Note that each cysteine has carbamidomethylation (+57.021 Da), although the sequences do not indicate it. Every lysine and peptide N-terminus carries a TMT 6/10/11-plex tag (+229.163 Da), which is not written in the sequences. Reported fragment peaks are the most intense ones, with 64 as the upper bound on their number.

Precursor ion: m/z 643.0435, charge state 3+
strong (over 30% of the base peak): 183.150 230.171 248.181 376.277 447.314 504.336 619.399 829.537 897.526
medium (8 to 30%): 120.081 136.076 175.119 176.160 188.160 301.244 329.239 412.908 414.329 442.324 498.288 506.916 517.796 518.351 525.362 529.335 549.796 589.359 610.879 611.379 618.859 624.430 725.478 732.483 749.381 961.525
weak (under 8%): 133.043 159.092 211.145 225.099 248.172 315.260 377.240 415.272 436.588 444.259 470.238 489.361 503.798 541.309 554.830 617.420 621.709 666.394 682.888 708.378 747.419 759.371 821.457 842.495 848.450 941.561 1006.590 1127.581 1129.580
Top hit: VIM(+15.99)VTGDHPITAKA
How sure: confident
Not ruled out: none found
Molecular formula: C80[13C]8H149N19[15N]2O24S
Theoretical neutral mass: 1926.1014 Da
Intensity explained: 51%
Bond coverage: 10 of 13
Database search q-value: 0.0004
Measured neutral mass: 1926.109 Da
Cleavage: one end was not made by the enzyme
Peak assignments: intact tag (230.171), a1 (301.244), b1 (329.239), a2 (414.329), y6^2 (415.272), b2 (442.324), y2 (447.314), y3 (518.351), b3-CH4SO (525.362), y8^2 (541.309), b8^2 (549.796), b3 (589.359), y4 (619.399), p-CH4SO^3 (621.709), b4-CH4SO (624.430), b5-CH4SO (725.478), y5 (732.483), y6 (829.537), b7-CH4SO (897.526), b7 (961.525)

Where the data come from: Organism: Mus musculus. Sample details: material: spinal cord, Triton X-100 insoluble fraction; extract: 0.5% Triton X-100 insoluble fraction. Protein digestion was performed with trypsin. Which instrument? Orbitrap Fusion Lumos.